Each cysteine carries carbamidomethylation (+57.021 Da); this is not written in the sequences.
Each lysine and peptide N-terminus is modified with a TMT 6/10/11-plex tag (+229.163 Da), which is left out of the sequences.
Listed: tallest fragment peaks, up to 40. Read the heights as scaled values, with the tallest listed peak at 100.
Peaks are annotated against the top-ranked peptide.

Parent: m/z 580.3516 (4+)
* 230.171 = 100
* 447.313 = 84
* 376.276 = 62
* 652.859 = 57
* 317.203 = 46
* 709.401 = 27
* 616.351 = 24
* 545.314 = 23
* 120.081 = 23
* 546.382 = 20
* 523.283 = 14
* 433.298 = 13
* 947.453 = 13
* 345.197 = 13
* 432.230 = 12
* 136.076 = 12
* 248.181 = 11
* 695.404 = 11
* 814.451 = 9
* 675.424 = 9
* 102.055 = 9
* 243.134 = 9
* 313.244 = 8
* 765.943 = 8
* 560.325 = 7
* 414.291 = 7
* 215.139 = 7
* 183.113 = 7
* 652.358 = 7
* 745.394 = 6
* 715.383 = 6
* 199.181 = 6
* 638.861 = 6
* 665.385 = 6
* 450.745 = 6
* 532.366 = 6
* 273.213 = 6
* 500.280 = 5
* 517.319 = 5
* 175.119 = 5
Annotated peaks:
m/z 376.276: y1 +K
m/z 447.313: y2 +A
m/z 546.382: y3 +V
m/z 675.424: y4 +E
m/z 345.197: b1 +D
m/z 432.230: b2 +S
m/z 545.314: b3 +L
m/z 616.351: b4 +A
m/z 745.394: b5 +E
m/z 947.453: b7 +SD
m/z 652.859: b8(2+) +K
m/z 709.401: b9(2+) +L
m/z 765.943: b10(2+) +I
m/z 317.203: a1
m/z 517.319: a3
m/z 215.139: int LE-CO
m/z 243.134: int LE
m/z 560.325: int SDK
m/z 102.055: imm. E
m/z 230.171: whole tag
Proposed sequence: DSLAESDKLILEVAK
Confidence: 99%
Also possible: none close
PTMs: only the fixed ones | Formula: C95[13C]12H183N20[15N]3O32 | Monoisotopic mass: 2317.3713 Da | Matched intensity: 76%

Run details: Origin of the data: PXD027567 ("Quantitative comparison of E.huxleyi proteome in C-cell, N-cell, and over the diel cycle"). Organism(s): Emiliania huxleyi. The sample was digested using trypsin. MS/MS on Q Exactive HF, fragmentation by HCD.